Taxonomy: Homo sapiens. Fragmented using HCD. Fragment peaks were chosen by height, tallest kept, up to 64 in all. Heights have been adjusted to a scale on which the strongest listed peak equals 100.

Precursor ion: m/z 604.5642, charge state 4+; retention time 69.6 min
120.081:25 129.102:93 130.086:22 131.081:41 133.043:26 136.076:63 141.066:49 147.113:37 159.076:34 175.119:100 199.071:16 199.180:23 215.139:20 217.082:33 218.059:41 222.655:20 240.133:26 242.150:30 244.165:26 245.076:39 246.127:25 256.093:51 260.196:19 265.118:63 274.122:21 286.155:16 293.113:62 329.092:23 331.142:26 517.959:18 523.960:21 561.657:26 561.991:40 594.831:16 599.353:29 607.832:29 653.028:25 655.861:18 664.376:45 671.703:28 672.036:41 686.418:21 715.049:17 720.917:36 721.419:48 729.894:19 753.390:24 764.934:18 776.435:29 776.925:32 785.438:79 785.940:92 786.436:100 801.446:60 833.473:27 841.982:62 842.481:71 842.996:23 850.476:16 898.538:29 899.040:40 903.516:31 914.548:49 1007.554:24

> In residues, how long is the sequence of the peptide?
Residues: 21.

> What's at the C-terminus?
Arginine [R].

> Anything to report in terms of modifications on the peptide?
Affirmative: carbamidomethylation on C6.

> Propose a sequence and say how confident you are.
1. GTDEGC[+57.0215]LIEILASRTPEEIRR, 0.99

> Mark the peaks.
131.08 -> a2; 133.04 -> imm(C(cam)); 141.07 -> b2-H2O; 159.08 -> b2; 175.12 -> y1; 222.66 -> y3 2+; 256.09 -> b3-H2O; 331.14 -> int. GC[+57.0215]L; 523.96 -> y13 3+; 561.66 -> y14 3+; 561.99 -> y14 3+ isotope; 599.35 -> y15 3+; 607.83 -> y10 2+; 655.86 -> y11-NH3 2+; 664.38 -> y11 2+; 671.70 -> y17 3+; 672.04 -> y17 3+ isotope; 720.92 -> y12 2+; 721.42 -> y12 2+ isotope; 776.44 -> y13-H2O 2+; 776.93 -> y13-NH3 2+; 785.44 -> y13 2+; 785.94 -> y13 2+ isotope; 786.44 -> y13 2+ 2nd isotope; 833.47 -> y14-NH3 2+; 841.98 -> y14 2+; 842.48 -> y14 2+ isotope

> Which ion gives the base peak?
Peak m/z 175.119 -> y1: the last residue (R), charge 1+.

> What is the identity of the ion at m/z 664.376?
What appears at m/z 664.376 is y11 2+, namely the last 11 residues (LASRTPEEIRR), charge 2+.

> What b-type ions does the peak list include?
b2.

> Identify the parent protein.
Annexin A4 (ANXA4, P09525), residues 103 to 123.